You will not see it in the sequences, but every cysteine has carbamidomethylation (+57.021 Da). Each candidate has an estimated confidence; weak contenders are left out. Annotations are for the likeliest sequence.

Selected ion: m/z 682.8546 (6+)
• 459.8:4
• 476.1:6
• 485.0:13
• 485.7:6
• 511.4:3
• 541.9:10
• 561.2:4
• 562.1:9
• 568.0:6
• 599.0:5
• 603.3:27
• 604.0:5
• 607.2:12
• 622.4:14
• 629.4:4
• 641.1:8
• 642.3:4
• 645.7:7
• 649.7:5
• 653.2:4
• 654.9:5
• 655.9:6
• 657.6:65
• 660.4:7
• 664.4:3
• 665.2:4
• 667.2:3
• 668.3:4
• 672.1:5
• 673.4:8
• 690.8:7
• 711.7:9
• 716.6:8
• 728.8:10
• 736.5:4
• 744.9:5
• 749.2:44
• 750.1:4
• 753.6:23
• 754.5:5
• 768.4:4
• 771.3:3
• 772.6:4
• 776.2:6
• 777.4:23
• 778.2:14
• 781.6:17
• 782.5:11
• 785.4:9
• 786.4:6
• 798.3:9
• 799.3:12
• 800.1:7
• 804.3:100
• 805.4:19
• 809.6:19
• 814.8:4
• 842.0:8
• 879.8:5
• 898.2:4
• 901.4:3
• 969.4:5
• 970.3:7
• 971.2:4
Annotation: 541.9 [b10++], 607.2 [b11++ or y10++], 785.4 [b14++ or y13++], 804.3 [y21+++], 842.0 [b15++ or y22+++]
Leading candidate: HLEGMSDQAIMELNLPTGIPIVYELDQNLKPTKPMR
Est. probability: 90%
Alternative assignments: none in contention
Modifications: none
Matched intensity: 20%
Neutral mass: 4091.084 Da
Residues whose order the peaks leave open: H1-I10, M11-L15, P16-R36

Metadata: For digestion, trypsin was used. Fragmentation mode: CID. Low-resolution MS/MS; allow 0.5 m/z on fragment masses.